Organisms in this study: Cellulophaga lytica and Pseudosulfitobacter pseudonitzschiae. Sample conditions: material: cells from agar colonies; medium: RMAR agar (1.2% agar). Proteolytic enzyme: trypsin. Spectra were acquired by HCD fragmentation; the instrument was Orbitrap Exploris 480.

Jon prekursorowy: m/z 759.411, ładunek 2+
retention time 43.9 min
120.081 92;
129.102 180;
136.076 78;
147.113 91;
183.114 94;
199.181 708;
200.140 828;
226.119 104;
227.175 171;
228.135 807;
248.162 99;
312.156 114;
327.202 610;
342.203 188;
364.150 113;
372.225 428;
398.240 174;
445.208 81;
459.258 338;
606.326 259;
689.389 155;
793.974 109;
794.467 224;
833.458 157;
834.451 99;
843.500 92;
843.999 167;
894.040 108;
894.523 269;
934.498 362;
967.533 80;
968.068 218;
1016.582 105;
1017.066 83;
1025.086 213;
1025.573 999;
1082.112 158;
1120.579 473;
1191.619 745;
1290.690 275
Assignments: 147.11 is y1+ +K | 372.23 is y3+ +PQ | 459.26 is y4+ +S | 606.33 is y5+ +F | 833.46 is y7+ +NI | 934.50 is y8+ +T | 1120.58 is y9+ +W | 1191.62 is y10+ +A | 1290.69 is y11+ +V | 228.14 is b2+ +NL | 327.20 is b3+ +V | 398.24 is b4+ +A | 129.10 is y1-H2O+ | 200.14 is a2+ | 226.12 is internal PQ | 120.08 is imm F
Suggested sequence: NLVAWTNIFSPQK (99%)
Cleavages seen: 9 of 12
Protein's organism: Cellulophaga lytica
Precursor neutral mass: 1516.807 Da